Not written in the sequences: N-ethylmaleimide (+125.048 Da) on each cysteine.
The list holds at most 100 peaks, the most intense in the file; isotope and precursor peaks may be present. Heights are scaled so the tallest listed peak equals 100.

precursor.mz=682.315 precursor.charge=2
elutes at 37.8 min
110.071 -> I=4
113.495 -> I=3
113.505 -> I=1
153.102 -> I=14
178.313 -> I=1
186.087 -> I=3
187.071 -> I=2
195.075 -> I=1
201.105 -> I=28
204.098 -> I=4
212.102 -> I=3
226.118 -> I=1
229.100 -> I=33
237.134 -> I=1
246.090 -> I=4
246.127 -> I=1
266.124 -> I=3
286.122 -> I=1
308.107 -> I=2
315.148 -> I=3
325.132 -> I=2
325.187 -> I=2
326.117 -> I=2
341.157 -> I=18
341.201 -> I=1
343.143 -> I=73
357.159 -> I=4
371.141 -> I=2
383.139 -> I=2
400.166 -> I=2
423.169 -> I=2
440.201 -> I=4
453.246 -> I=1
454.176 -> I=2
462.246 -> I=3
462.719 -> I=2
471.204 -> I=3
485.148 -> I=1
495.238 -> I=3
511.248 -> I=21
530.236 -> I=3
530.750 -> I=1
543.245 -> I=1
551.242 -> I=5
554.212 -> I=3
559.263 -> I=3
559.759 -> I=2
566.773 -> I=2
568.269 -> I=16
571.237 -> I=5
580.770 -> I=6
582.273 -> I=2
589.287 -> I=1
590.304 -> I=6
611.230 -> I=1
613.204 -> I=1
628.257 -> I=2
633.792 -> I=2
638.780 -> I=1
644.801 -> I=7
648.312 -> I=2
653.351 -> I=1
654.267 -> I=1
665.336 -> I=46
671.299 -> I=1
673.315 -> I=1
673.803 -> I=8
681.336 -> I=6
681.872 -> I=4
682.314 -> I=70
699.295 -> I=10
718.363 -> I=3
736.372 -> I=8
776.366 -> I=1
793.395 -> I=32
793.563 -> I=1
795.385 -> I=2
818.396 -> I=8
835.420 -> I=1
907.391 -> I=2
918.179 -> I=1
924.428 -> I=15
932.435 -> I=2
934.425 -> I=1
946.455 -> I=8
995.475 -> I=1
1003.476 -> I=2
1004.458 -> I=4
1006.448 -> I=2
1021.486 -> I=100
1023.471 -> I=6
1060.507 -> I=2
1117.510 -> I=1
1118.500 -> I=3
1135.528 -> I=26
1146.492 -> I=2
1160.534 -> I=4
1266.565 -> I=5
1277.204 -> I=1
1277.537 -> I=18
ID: PMNPMGAPQVHQG
Confidence: very high
Other possibilities: none found
Formula: C57H90N18O17S2
Theoretical neutral mass: 1362.6173 Da
Intensity explained: 83%
Protein match: Histone H2A (FGENESH: predicted gene_11.162, A0A061B3Q8)
Protein's organism: Rhodotorula toruloides
Residues the ladder does not order: P8-V10
Assignments:
y10	1021.486
b3	343.143
parent^2+	682.314
y6	665.336
b2	229.100
y8	793.395
a2	201.105
y11	1135.528
y10^2+	511.248
y3	341.157
y11^2+	568.269
y9	924.428
b7	699.295
y7	736.372
parent-17^2+	673.803
b12^2+	644.801
internal PQVHQ	590.304
b11^2+	580.770
b10	1023.471
b5	571.237
y12	1266.565
b11	1160.534
imm H	110.071
b4	440.201
internal PMGA	357.159
internal MN	246.090
y2	204.098
y10-17	1004.458
y2-18	186.087
y11-17	1118.500
internal PQVH	462.246
a3	315.148
internal NP	212.102
internal HQ	266.124
b5-17	554.212
y2-17	187.071
y6-17	648.312
y12^2+	633.792
internal PQV	325.187
y9^2+	462.719
b4-17	423.169
b10-17	1006.448
b3-17	326.117
internal NPMG	400.166
b6	628.257
internal PMGAPQ	582.273
b3-18	325.132
internal PQ	226.118
a7	671.299
internal VH	237.134
y8-17	776.366
internal PMG	286.122
b6-17	611.230
parent-18^2+	673.315
a5	543.245
a10	995.475

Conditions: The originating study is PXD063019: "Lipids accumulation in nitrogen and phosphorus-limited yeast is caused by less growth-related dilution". The study's record names Yarrowia lipolytica and Rhodotorula toruloides. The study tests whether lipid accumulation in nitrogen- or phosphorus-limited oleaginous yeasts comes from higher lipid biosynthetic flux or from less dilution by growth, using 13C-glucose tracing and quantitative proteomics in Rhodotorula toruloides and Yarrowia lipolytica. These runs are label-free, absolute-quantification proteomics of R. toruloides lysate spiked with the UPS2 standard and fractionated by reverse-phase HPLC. The sample: strain: IFO0880; material: cells; method: label-free data-dependent acquisition, Orbitrap Fusion Lumos. Protease for the digest: trypsin. Note that fragmentation was by HCD.